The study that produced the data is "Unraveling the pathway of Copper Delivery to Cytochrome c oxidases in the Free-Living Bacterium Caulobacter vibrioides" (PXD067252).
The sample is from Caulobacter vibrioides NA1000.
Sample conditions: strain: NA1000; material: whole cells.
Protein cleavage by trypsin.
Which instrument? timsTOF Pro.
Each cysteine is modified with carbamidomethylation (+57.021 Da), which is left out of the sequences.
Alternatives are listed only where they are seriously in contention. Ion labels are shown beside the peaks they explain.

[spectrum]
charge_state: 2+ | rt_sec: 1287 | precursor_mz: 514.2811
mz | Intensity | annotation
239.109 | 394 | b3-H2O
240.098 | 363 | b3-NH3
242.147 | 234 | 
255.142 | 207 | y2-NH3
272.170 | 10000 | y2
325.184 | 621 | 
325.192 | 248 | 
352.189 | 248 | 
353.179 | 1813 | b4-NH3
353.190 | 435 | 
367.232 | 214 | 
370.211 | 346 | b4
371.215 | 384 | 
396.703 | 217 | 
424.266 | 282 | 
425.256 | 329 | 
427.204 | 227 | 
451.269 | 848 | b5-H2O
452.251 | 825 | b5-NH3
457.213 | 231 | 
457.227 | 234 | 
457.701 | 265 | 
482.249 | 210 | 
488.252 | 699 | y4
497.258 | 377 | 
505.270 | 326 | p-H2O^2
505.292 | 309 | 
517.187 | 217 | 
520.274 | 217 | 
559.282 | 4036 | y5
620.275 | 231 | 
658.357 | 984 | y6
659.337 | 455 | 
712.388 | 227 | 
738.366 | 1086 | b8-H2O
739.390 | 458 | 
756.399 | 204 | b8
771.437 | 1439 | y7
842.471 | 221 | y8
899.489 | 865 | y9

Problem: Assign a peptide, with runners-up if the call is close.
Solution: QGALVATDPR
Assignment confidence: firm, 99%